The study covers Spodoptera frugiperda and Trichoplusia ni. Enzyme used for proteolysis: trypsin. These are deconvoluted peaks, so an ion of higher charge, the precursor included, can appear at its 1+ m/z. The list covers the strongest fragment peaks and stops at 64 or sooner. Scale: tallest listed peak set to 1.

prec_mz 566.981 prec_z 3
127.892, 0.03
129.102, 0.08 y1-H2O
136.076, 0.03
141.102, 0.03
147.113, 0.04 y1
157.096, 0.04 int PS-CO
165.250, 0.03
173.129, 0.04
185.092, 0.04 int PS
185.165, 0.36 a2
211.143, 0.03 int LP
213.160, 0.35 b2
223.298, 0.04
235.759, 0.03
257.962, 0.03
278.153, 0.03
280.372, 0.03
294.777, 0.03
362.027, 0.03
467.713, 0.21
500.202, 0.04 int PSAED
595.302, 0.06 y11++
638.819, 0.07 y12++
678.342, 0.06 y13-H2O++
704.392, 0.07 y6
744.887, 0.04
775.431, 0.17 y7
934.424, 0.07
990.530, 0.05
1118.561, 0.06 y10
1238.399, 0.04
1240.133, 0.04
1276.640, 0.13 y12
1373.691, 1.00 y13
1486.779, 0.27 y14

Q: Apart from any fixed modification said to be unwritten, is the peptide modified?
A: None to report.

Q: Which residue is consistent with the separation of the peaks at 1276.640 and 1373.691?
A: Gap of 97.051 observed, consistent with residue mass 97.053 for proline (P).

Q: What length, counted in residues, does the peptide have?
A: 16 amino acid residues.

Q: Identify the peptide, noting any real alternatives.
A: IVLPSAEDVAAEKTQK (99%)

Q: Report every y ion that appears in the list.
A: y1, y6, y7, y10, y11, y12, y13 and y14.

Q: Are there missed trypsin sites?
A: Yes, 1; the enzyme did not cut after K13.

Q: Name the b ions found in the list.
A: b2.